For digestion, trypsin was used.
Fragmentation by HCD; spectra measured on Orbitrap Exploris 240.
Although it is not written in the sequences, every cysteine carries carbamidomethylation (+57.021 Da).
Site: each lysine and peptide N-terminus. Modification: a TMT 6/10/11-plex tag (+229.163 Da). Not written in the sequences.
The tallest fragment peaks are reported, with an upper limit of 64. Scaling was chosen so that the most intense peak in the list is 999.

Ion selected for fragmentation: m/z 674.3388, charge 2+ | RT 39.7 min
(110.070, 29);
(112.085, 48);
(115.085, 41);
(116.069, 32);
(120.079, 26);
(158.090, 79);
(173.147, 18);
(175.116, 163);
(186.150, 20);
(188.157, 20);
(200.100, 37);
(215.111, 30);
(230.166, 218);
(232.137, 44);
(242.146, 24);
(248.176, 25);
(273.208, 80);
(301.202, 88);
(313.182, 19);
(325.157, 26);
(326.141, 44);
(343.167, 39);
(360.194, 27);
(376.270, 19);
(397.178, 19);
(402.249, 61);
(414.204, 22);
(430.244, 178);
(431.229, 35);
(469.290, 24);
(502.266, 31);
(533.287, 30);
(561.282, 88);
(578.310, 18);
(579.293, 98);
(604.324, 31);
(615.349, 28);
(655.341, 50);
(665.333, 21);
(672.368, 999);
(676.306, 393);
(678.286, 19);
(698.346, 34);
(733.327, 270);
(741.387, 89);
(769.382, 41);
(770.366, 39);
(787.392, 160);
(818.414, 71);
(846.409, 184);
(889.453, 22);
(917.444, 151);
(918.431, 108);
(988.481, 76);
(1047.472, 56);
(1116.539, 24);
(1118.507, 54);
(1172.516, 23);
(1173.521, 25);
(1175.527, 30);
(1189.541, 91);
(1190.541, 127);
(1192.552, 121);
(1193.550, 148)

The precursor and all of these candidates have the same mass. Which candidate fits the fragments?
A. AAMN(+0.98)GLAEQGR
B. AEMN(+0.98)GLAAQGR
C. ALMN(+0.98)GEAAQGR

The answer is B, AEMN(+0.98)GLAAQGR. Matched b and y fragment ions: 7 for A, 19 for B and 11 for C.

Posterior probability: 99%
Annotated peaks: 112.085 [imm(R-17)], 158.090 [y(1)-17], 175.116 [y(1)], 200.100 [internal-AQ], 215.111 [y(2)-17], 230.166 [whole tag], 232.137 [y(2)], 242.146 [internal-GLA], 273.208 [a(1)], 301.202 [b(1)], 313.182 [internal-GLAA], 343.167 [y(3)-17], 360.194 [y(3)], 402.249 [a(2)], 414.204 [y(4)-17], 430.244 [b(2)], 431.229 [y(4)], 502.266 [y(5)], 533.287 [a(3)], 561.282 [b(3)], 615.349 [y(6)], 655.341 [y(7)-17], 665.333 [prec-18(2+)], 672.368 [y(7)], 676.306 [b(4)], 733.327 [b(5)], 770.366 [y(8)-17], 787.392 [y(8)], 818.414 [a(6)], 846.409 [b(6)], 889.453 [a(7)], 917.444 [b(7)], 918.431 [y(9)], 988.481 [b(8)], 1047.472 [y(10)], 1116.539 [b(9)]